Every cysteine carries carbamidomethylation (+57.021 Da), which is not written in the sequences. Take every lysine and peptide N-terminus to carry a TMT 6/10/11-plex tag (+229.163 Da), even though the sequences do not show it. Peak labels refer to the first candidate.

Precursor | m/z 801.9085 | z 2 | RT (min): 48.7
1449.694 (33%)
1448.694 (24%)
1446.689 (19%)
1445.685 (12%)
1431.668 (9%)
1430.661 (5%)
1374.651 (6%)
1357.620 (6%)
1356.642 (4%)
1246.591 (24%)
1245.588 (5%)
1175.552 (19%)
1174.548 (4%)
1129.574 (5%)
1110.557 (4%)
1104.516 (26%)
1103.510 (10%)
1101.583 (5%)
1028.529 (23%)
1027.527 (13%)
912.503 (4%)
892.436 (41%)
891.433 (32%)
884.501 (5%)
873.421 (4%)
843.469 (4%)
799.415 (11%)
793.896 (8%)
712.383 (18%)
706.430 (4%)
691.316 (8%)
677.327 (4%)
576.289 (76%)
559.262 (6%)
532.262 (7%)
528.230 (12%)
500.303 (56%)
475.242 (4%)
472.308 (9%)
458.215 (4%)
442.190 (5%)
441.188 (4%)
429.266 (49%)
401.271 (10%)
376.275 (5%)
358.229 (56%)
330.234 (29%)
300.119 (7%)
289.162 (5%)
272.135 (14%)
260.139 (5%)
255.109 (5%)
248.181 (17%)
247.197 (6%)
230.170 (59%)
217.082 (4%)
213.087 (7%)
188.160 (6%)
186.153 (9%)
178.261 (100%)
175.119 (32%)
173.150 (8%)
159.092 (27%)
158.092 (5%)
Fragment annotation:
mz,ion
175.119,y1
289.162,y2
475.242,y3
576.289,y4
691.316,y5
891.433,y7
1103.510,y9
1174.548,y10
1245.588,y11
358.229,b1
429.266,b2
500.303,b3
712.383,b5
799.415,b6
912.503,b7
1027.527,b8
158.092,y1-NH3
272.135,y2-NH3
458.215,y3-NH3
559.262,y4-NH3
873.421,y7-H2O
1110.557,b9-H2O
330.234,a1
401.271,a2
472.308,a3
884.501,a7
213.087,internal PD
217.082,internal DT
300.119,internal PDS
528.230,internal PDSLD
159.092,immonium W
230.170,cleaved tag
Proposed peptide: QAAPDSLDTWNR 0.99
Theoretical neutral mass: 1601.8001 Da; Bonds covered: 10 of 11

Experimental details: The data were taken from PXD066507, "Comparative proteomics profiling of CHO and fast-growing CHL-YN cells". In terms of species, the sample is from Cricetulus griseus. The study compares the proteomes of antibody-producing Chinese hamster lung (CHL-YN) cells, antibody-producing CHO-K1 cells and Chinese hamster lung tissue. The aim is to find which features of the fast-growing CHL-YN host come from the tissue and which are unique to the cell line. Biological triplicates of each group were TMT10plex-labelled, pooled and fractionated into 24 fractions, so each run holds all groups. Sample conditions: tmt channels: CHO-K1-IgG cells, CHL-YN-IgG cells, lung tissue (triplicates); fraction: 23. Proteolysis: trypsin. Note that the data were acquired on Orbitrap Fusion Lumos with HCD fragmentation.